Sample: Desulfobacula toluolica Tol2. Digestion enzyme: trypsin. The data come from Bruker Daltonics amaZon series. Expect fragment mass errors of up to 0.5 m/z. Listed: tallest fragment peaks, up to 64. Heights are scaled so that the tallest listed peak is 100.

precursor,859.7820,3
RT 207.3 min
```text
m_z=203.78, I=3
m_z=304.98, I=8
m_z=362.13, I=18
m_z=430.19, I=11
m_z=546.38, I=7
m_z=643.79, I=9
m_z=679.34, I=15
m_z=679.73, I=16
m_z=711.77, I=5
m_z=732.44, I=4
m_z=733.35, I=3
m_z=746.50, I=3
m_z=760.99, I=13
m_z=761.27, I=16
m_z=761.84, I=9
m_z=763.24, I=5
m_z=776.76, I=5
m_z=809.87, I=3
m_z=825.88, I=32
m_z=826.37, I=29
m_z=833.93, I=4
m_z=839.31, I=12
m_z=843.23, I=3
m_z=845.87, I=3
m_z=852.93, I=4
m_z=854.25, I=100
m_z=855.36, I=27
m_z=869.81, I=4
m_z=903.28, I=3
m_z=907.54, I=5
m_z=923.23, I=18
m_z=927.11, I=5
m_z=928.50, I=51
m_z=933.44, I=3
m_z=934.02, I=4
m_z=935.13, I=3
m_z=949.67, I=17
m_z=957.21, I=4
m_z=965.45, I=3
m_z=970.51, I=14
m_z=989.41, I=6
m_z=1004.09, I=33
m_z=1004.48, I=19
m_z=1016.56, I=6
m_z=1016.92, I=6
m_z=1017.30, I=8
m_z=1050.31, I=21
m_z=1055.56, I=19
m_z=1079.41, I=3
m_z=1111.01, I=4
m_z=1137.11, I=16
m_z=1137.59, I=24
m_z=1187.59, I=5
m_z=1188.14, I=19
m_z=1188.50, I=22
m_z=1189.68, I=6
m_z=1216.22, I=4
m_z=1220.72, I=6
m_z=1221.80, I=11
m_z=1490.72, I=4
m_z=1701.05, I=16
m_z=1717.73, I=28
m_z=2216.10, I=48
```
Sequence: GFGLDELKDLVVAYEPVWAIGTGK (confidence 99%)
Elemental formula: C121H185N27O35
Calculated mass: 2576.3526 Da
Error: -11.0 ppm
Share of listed intensity explained: 35%
Taxon: Desulfobacula toluolica
Precursor neutral mass: 2576.324 Da
Order not fixed by the main ion series: G1-K8, D9-V12, P16-W18, A19-I20, T22-G23
Marked peaks:
| m/z | ion |
|---|---|
| 304.98 | y3+ |
| 362.13 | y4+ |
| 546.38 | y6+ |
| 928.50 | y9+ |
| 1220.72 | y11+ |
| 1717.73 | y16+ |
| 643.79 | b12++ |
| 679.73 | b13++ |
| 761.27 | b14++ |
| 825.88 | b15++ |
| 1016.56 | b18++ |
| 2216.10 | b20+ |
| 1137.59 | b21++ |
| 1216.22 | b23++ |
| 843.23 | b8-NH3+ |
| 923.23 | b17++ or y17++ |